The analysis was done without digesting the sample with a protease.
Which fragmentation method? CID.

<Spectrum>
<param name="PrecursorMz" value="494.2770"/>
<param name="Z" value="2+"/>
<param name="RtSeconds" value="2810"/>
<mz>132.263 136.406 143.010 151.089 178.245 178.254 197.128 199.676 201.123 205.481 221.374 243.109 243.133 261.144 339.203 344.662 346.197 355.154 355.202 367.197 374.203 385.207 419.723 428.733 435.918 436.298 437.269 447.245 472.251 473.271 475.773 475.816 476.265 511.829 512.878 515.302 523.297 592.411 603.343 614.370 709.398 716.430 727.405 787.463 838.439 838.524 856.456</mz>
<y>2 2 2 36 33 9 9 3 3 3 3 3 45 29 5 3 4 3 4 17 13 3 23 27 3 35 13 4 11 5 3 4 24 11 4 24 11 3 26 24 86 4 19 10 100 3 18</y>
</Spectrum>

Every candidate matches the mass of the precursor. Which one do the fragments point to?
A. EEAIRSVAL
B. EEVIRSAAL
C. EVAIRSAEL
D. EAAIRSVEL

The answer is D, EAAIRSVEL.

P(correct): 0.99
Fragment ions: 243.133 = y(2)-H2O | 261.144 = y(2) | 355.202 = b(7)-H2O^2 | 367.197 = b(4)-H2O | 385.207 = b(4) | 419.723 = b(8)-H2O^2 | 428.733 = b(8)^2 | 447.245 = y(4) | 472.251 = internal RSVE | 523.297 = b(5)-H2O | 603.343 = y(5) | 709.398 = b(7)-H2O | 716.430 = y(6) | 727.405 = b(7) | 787.463 = y(7) | 838.439 = b(8)-H2O | 856.456 = b(8)